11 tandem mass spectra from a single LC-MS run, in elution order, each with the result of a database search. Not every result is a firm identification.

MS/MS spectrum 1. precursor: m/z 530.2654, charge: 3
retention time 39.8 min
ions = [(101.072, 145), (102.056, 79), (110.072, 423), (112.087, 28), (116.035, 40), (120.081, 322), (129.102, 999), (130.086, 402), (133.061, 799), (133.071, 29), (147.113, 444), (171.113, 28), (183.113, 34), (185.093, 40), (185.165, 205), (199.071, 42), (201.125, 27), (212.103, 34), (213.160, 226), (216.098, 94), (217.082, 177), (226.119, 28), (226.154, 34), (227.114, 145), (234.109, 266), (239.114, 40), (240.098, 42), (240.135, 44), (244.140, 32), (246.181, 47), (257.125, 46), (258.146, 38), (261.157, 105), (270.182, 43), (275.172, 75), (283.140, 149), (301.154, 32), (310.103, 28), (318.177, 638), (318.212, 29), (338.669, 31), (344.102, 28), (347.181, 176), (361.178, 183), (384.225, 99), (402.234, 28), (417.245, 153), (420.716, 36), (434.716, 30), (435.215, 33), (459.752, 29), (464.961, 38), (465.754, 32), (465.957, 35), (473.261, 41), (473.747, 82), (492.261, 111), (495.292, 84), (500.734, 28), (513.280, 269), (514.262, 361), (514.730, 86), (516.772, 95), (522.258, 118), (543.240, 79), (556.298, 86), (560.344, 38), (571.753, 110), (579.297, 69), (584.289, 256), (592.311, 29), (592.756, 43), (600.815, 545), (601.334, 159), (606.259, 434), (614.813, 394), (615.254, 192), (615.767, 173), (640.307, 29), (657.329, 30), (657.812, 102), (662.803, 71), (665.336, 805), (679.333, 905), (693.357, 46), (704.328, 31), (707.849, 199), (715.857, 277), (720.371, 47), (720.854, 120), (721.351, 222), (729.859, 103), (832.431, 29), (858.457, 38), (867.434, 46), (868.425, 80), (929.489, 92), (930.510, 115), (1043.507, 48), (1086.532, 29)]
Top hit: NRQGQHFC[+57.0215]GGSLVK isolated at M+1
Estimated probability: 99%
Not ruled out: none close
Bonds covered: 9 of 13 | Observed mass: 1587.774 Da (M+1 peak)
Fragment annotation: y1 147.11; y2 246.18; y6 560.34; y7 720.37; y8 867.43; b5 584.29; b6 721.35; b6(2+) 361.18; b7 868.43; b7(2+) 434.72; b8(2+) 514.73; b9(2+) 543.24; b10(2+) 571.75; b11(2+) 615.25; y1-H2O 129.10; y1-NH3 130.09; b6-NH3 704.33; b11-H2O(2+) 606.26; b12-H2O(2+) 662.80; a5 556.30; a6 693.36; internal GSL-H2O 240.14; internal GSL 258.15; imm Q 101.07; imm H 110.07; imm R-NH3 112.09; imm F 120.08; b7(2+) iso1 435.22

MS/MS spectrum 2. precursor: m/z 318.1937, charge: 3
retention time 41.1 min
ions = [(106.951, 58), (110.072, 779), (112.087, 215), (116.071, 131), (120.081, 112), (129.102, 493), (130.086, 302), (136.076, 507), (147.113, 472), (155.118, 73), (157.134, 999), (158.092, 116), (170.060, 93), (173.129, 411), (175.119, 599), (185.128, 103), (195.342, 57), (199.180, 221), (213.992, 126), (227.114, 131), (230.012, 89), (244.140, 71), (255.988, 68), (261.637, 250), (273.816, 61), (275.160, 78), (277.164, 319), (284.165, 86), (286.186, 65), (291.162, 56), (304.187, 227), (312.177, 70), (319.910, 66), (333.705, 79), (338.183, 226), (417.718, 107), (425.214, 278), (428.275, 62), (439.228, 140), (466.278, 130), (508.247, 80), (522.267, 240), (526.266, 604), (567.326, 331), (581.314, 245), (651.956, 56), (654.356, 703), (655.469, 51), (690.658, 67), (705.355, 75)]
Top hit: AILSTYRK isolated at M+1
Estimated probability: 99%
Not ruled out: none close
Bonds covered: 5 of 7 | Observed mass: 951.559 Da (M+1 peak)
Fragment annotation: y1 147.11; y3 466.28; y4 567.33; y4(2+) 284.17; y5 654.36; b2 185.13; y1-H2O 129.10; y1-NH3 130.09; y2-NH3 286.19; y4-H2O(2+) 275.16; a2 157.13; internal STYR 508.25; imm R-NH3 112.09; imm Y 136.08

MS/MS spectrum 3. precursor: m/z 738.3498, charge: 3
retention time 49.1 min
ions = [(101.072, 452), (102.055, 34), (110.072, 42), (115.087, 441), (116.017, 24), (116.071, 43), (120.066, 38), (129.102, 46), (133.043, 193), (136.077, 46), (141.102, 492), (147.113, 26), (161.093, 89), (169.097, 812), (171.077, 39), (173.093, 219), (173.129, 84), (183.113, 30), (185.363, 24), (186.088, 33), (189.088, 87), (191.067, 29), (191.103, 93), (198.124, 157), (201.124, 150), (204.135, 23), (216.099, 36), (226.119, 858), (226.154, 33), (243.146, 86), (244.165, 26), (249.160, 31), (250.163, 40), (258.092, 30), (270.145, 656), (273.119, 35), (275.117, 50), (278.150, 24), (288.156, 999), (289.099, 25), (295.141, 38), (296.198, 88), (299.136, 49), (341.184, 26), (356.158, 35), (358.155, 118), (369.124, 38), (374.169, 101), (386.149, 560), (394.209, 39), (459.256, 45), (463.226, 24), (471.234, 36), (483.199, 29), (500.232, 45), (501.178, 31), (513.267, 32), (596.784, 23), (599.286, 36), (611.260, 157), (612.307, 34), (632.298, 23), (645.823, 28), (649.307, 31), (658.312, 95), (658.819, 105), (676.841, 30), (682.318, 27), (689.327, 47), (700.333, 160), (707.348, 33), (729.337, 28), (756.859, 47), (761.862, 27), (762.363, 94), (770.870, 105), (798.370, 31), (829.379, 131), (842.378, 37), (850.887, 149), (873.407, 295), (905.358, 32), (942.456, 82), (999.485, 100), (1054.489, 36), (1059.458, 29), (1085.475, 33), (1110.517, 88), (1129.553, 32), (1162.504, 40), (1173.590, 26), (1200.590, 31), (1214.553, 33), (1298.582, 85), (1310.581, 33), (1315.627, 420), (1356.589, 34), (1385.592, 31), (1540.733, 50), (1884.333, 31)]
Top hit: TSQGLETQQRADPQC[+57.0215]PQPAT
Estimated probability: 99%
Not ruled out: none close
Bonds covered: 10 of 19 | Observed mass: 2212.028 Da
Fragment annotation: y1 120.07; y2 191.10; y3 288.16; y5 513.27; b2 189.09; b4 374.17; b10 1129.55; b11 1200.59; b12 1315.63; b12(2+) 658.31; b14 1540.73; b14(2+) 770.87; b15(2+) 850.89; y1-H2O 102.06; y2-H2O 173.09; y3-H2O 270.15; b2-H2O 171.08; b3-H2O 299.14; b4-H2O 356.16; b12-NH3 1298.58; b12-H2O(2+) 649.31; b14-H2O(2+) 761.86; b14-NH3(2+) 762.36; b15-NH3(2+) 842.38; a2 161.09; internal SQG 273.12; internal PQC[+57.0215] 386.15; internal PQPA 394.21; internal QRAD 471.23; internal PQC[+57.0215]P 483.20; internal DPQC[+57.0215] 501.18; internal PQC[+57.0215]PQ 611.26; imm Q 101.07; imm C(cam) 133.04; b12(2+) iso1 658.82

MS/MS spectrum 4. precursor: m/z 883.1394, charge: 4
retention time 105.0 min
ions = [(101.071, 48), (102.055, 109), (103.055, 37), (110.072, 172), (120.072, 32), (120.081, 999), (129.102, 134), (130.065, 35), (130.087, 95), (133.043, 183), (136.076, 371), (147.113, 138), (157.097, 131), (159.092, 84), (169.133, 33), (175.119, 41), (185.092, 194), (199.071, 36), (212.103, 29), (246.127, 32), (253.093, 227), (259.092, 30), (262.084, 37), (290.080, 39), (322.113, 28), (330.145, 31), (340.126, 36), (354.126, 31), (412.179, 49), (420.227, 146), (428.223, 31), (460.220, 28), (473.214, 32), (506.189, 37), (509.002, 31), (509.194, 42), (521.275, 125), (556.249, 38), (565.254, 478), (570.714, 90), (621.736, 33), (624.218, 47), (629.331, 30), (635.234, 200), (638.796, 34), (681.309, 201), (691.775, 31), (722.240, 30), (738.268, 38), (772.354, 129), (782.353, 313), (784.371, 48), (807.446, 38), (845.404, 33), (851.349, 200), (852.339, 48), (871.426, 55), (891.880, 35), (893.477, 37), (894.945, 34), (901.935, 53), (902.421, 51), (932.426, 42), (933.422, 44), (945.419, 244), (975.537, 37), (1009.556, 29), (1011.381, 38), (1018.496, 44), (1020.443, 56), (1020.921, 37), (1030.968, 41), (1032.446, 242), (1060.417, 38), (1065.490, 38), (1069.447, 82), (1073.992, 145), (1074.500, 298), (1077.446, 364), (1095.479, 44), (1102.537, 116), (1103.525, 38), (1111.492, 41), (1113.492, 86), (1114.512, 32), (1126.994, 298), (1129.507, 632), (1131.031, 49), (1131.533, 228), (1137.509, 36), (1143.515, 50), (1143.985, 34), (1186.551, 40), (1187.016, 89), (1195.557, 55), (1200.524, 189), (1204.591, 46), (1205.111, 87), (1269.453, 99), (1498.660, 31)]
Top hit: NPC[+57.0215]HN[+0.9840]GGLC[+57.0215]EEISQEVRGDVFPSYTC[+57.0215]TC[+57.0215]LK isolated at M+1
Estimated probability: 90%
Not ruled out: none close
Bonds covered: 20 of 29 | Observed mass: 3528.528 Da (M+1 peak)
Fragment annotation: y1 147.11; y3 420.23; y4 521.28; y5 681.31; y6 782.35; y7 945.42; y7(2+) 473.21; y8 1032.45; y9 1129.51; y9(2+) 565.25; y10(2+) 638.80; y15(2+) 901.94; y18(2+) 1073.99; b2 212.10; b4 509.19; b5 624.22; b7 738.27; b8 851.35; b9 1011.38; b9(2+) 506.19; b10(2+) 570.71; b11 1269.45; b11(2+) 635.23; b12(2+) 691.78; b19(2+) 1077.45; b20(2+) 1126.99; b21(2+) 1200.52; y1-H2O 129.10; y1-NH3 130.09; y9-H2O 1111.49; y9-H2O(2+) 556.25; y18-NH3(2+) 1065.49; y20-NH3(2+) 1186.55; b3-H2O 354.13; internal PS-CO 157.10; internal PS 185.09; internal HN[+0.9840] 253.09; internal EE 259.09; internal TC[+57.0215] 262.08; internal C[+57.0215]E 290.08; internal VRGD 428.22; imm Q 101.07; imm E 102.06; imm H 110.07; imm F 120.08; imm C(cam) 133.04; imm Y 136.08; y18(2+) iso1 1074.50

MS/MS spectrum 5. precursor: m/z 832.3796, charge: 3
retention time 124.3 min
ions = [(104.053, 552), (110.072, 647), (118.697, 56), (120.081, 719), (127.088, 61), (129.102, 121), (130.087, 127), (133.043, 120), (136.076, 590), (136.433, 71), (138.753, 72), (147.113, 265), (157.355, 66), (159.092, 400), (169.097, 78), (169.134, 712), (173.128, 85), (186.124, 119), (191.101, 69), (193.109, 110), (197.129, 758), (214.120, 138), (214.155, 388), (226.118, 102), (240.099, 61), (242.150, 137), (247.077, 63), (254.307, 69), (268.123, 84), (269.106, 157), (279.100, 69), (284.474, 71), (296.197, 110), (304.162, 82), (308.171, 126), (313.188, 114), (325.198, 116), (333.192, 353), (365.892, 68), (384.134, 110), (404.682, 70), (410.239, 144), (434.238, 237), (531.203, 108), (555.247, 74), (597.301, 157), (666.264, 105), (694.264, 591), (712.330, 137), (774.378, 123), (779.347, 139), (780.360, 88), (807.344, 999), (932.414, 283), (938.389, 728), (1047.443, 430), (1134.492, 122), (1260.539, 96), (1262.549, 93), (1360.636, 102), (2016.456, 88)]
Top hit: HVDFYIMPVMNVDGYDYTWK isolated at M+2
Estimated probability: 85%
Not ruled out: HVDFYIMPVMN[+0.9840]VDGYDYTWK isolated at M+1, probability 5%
Deamidation and a 13C precursor both add about 1 Da.
Bonds covered: 7 of 19 | Observed mass: 2494.117 Da (M+2 peak)
Fragment annotation (first sequence): y1 147.11; y2 333.19; y3 434.24; y4 597.30; y5 712.33; y7 932.41; y8 1047.44; y1-H2O 129.10; y1-NH3 130.09; imm M 104.05; imm H 110.07; imm F 120.08; imm Y 136.08; imm W 159.09

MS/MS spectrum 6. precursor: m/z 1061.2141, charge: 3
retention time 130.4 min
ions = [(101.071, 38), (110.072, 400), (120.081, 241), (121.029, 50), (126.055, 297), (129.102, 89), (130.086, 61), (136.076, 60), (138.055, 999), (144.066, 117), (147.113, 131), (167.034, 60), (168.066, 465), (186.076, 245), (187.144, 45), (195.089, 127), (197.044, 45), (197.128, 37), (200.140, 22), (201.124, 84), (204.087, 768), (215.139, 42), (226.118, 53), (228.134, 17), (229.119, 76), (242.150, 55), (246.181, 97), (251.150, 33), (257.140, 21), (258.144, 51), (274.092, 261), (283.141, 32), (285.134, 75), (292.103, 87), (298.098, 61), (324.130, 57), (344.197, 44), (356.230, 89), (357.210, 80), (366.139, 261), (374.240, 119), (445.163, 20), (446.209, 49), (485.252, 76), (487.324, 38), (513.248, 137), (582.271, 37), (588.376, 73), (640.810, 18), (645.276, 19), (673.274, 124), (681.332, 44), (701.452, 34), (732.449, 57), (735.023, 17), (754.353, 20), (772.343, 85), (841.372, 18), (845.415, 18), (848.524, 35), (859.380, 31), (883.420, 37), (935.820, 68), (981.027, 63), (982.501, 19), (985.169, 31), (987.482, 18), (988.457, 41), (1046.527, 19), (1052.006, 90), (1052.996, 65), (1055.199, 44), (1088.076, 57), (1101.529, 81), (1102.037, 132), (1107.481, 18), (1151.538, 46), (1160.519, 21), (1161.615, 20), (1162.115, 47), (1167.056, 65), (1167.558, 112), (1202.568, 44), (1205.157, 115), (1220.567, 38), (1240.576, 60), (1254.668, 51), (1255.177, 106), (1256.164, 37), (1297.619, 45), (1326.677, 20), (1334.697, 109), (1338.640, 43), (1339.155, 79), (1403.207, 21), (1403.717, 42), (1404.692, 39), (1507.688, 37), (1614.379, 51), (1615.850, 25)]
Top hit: DLFHC[+57.0215]VSFTLPRSPTSQEVMFLTIQVK isolated at M+1
Estimated probability: 99%
Not ruled out: none close
Bonds covered: 19 of 26 | Observed mass: 3180.620 Da (M+1 peak)
Fragment annotation: y1 147.11; y2 246.18; y3 374.24; y4 487.32; y5 588.38; y6 701.45; y7 848.52; y17(2+) 981.03; y19(2+) 1088.08; y20(2+) 1161.62; y21(2+) 1205.16; y22(2+) 1254.67; y23(2+) 1334.70; y24(2+) 1403.21; y24(3+) 935.82; b2 229.12; b4 513.25; b5 673.27; b6 772.34; b7 859.38; b9 1107.48; b10 1220.57; b17(2+) 987.48; b18(2+) 1052.01; b19(2+) 1101.53; b20(2+) 1167.06; b21(2+) 1240.58; y1-H2O 129.10; y1-NH3 130.09; y3-H2O 356.23; y3-NH3 357.21; b7-H2O 841.37; b10-H2O 1202.57; b23-H2O(2+) 1338.64; b23-NH3(2+) 1339.16; a2 201.12; a4 485.25; a5 645.28; p-NH3(3+) 1055.20; internal FHC[+57.0215] 445.16; imm Q 101.07; imm H 110.07; imm F 120.08; b19(2+) iso1 1102.04; y20(2+) iso1 1162.12; b20(2+) iso1 1167.56; y22(2+) iso1 1255.18; y24(2+) iso1 1403.72

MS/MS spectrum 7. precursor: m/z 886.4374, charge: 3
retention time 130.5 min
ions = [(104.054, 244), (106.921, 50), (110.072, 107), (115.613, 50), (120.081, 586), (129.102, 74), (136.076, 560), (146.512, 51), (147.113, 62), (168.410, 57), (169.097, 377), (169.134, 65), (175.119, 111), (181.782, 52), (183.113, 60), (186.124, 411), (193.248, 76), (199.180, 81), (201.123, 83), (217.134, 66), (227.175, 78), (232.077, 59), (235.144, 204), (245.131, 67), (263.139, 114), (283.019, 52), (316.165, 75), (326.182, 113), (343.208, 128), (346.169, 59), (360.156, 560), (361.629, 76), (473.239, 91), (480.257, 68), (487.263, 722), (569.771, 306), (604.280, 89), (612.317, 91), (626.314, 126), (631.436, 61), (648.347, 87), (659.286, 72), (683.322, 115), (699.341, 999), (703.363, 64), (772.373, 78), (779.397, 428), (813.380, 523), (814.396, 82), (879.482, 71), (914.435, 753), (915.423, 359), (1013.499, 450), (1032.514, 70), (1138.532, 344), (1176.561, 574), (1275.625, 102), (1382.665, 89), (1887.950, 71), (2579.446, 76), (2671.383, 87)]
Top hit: [+57.0215]-FFKPAMPFDLMVYVTNPDGSPAR
Estimated probability: 45%
Not ruled out: FFK[+57.0215]PAMPFDLMVYVTNPDGSPAR, probability 25%
The doubt is over which residue is modified.
Observed mass: 2656.290 Da
Fragment annotation (first sequence): y1 175.12; y3 343.21; y5 487.26; y7 699.34; y8 813.38; y9 914.44; y10 1013.50; y11 1176.56; y12 1275.63; b3 480.26; b5 648.35; b6 779.40; b9 1138.53; b9(2+) 569.77; b10(2+) 626.31; b11 1382.67; y3-NH3 326.18; b5-NH3(2+) 316.17; b11-NH3(2+) 683.32; b13-NH3(2+) 814.40; internal PA 169.10; internal VT-H2O 183.11; internal VT 201.12; internal VY-CO 235.14; internal LM 245.13; internal VY 263.14; internal PFD 360.16; internal PFDL 473.24; internal PFDLM 604.28; internal PAMPFD 659.29; imm M 104.05; imm F 120.08; imm Y 136.08

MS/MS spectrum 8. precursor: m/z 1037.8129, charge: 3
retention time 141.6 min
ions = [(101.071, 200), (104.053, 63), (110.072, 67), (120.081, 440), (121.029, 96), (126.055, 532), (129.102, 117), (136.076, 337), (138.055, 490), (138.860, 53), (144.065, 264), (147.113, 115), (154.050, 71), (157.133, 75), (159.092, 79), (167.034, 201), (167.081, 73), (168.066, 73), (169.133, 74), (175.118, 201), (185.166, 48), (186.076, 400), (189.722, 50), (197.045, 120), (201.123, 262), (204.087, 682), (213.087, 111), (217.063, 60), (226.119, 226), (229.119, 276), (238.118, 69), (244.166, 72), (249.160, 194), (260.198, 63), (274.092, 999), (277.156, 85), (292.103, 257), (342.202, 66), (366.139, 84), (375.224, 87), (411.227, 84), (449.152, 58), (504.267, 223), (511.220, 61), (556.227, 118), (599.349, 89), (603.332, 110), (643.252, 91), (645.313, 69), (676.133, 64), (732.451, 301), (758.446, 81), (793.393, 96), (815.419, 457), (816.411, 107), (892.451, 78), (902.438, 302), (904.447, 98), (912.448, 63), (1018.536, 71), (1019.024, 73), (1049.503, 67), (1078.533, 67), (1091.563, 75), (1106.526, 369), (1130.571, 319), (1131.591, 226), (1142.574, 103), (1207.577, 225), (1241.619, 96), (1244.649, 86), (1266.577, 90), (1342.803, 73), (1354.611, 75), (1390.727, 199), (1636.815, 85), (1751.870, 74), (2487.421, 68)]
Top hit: YLGDQDATMSILDISMM[+15.9949]TGFSPDVEDLK isolated at M+3
Estimated probability: 80%
Not ruled out: YLGDQDATMSILDISM[+15.9949]MTGFSPDVEDLK isolated at M+3, probability 5%
The doubt is over which residue is modified.
Observed mass: 3110.417 Da (M+3 peak)
Fragment annotation (first sequence): y1 147.11; y2 260.20; y3 375.22; y4 504.27; y5 603.33; y7 815.42; y8 902.44; y9 1049.50; y10 1106.53; y11 1207.58; y12 1354.61; y23(2+) 1266.58; b2 277.16; y1-H2O 129.10; a2 249.16; internal ILD 342.20; internal PDVED 556.23; imm Q 101.07; imm M 104.05; imm F 120.08; imm Y 136.08

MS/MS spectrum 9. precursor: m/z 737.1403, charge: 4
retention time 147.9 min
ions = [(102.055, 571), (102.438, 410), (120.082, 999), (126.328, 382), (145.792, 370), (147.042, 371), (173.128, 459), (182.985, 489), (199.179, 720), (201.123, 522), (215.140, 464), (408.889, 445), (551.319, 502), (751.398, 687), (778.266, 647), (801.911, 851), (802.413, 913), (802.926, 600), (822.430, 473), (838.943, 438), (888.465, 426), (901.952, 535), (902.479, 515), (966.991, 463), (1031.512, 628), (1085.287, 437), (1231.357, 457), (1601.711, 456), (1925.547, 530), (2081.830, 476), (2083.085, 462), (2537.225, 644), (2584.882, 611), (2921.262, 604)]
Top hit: VTQNLTLIEESLTSEFIHDIDRELK isolated at M+2
Estimated probability: 60%
Not ruled out: none close
Observed mass: 2944.532 Da (M+2 peak)
Fragment annotation: y7 888.47; y12(2+) 751.40; y13(2+) 801.91; y15(2+) 901.95; b2 201.12; a2 173.13; imm E 102.06; imm F 120.08; y13(2+) iso1 802.41

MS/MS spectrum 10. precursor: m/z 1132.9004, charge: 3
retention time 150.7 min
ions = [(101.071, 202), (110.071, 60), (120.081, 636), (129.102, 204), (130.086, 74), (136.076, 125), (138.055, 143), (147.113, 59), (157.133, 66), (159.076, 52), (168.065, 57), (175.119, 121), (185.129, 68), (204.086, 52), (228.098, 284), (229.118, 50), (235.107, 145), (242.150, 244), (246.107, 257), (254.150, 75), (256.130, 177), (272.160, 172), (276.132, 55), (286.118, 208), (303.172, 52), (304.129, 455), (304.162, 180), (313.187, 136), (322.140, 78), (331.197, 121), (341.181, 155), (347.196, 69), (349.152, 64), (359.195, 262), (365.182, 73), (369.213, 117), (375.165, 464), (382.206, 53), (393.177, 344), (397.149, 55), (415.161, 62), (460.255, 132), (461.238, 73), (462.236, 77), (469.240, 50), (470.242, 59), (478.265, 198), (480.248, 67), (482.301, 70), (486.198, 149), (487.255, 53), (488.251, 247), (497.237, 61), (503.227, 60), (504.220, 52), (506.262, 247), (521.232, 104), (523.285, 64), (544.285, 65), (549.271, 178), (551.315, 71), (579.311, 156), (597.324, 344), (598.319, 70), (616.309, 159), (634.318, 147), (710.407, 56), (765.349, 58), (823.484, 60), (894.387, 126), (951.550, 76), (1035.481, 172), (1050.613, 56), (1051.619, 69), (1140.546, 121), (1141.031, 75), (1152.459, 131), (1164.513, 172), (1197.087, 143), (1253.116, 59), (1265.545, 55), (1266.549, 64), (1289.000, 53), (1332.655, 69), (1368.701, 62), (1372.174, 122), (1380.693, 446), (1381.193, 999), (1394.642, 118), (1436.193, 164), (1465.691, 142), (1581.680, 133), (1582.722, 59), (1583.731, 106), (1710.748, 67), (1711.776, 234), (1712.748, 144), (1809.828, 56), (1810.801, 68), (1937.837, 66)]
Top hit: FSSALQPGTLLDLLQVEGMKIEEESEAMAEK isolated at M+3
Estimated probability: 75%
Not ruled out: FSSALQPGTLLDLLQ[+0.9840]VEGMKIEEESEAMAEK isolated at M+2, probability 25%
Deamidation and a 13C precursor both add about 1 Da.
Observed mass: 3395.679 Da (M+3 peak)
Fragment annotation (first sequence): y1 147.11; y3 347.20; y5 549.27; y7 765.35; y8 894.39; y10 1152.46; y11 1265.55; y15 1710.75; y16 1809.83; y22(2+) 1253.12; y25(2+) 1380.69; b2 235.11; b3 322.14; b4 393.18; b5 506.26; b6 634.32; y1-H2O 129.10; y1-NH3 130.09; y25-NH3(2+) 1372.17; y26-NH3(2+) 1436.19; b3-H2O 304.13; b4-H2O 375.17; b5-H2O 488.25; b6-H2O 616.31; a4 365.18; a5 478.27; internal SSA-H2O 228.10; internal SSA 246.11; internal SAL-H2O 254.15; internal PGT 256.13; internal SAL 272.16; internal ALQ 313.19; internal SSAL 359.20; internal PGTL 369.21; internal PGTLL 482.30; internal PGTLLD 597.32; imm Q 101.07; imm F 120.08; y11 iso1 1266.55; y25(2+) iso1 1381.19

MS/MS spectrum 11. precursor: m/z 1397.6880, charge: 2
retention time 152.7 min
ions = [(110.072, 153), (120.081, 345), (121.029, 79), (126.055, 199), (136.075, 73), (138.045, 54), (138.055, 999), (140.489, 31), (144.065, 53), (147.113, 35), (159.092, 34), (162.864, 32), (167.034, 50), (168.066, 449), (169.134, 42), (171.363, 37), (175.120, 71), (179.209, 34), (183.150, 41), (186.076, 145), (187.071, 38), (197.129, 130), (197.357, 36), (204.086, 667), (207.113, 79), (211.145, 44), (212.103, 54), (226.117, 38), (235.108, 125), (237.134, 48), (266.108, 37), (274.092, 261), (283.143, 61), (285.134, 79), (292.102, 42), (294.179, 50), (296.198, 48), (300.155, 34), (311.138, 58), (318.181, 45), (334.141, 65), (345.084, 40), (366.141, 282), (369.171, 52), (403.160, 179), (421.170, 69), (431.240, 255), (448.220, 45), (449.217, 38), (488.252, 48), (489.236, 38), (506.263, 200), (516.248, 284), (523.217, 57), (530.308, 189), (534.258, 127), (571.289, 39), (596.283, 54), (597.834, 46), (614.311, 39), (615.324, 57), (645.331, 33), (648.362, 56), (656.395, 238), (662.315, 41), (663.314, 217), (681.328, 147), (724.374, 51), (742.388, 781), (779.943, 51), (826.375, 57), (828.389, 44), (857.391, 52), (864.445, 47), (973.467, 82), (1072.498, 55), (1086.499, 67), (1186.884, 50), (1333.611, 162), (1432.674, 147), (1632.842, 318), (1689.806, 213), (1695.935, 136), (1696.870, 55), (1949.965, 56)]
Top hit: SFEGLFYFLGSIVNFSQDPDVHFK isolated at M+1
Estimated probability: 99%
Not ruled out: none close
Bonds covered: 15 of 23 | Observed mass: 2793.361 Da (M+1 peak)
Fragment annotation: y1 147.11; y2 294.18; y3 431.24; y4 530.31; y5 645.33; y6 742.39; y9 1072.50; y11 1333.61; y12 1432.67; y15 1689.81; y17 1949.97; b2 235.11; b4 421.17; b5 534.26; b6 681.33; y6-H2O 724.37; b4-H2O 403.16; b5-H2O 516.25; b6-H2O 663.31; b7-H2O 826.38; a2 207.11; a5 506.26; internal EGL 300.16; internal GLF 318.18; internal FEG 334.14; internal VNFS 448.22; internal LFYF 571.29; internal PDVHF 596.28; imm H 110.07; imm F 120.08; imm Y 136.08

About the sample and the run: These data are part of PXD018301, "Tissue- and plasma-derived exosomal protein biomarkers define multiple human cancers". Organisms in this study: Homo sapiens and Mus musculus. The study profiles the proteome of exosomes and exomeres from cancer cell lines, tissue explants, plasma and other bodily fluids to find pan-exosome markers and cancer-specific exosomal protein biomarkers. Conditions of this sample: material: exosomes from cell culture supernatant; extract: sequential ultracentrifugation, tryptic digest. Protease: trypsin. Dissociation method: HCD.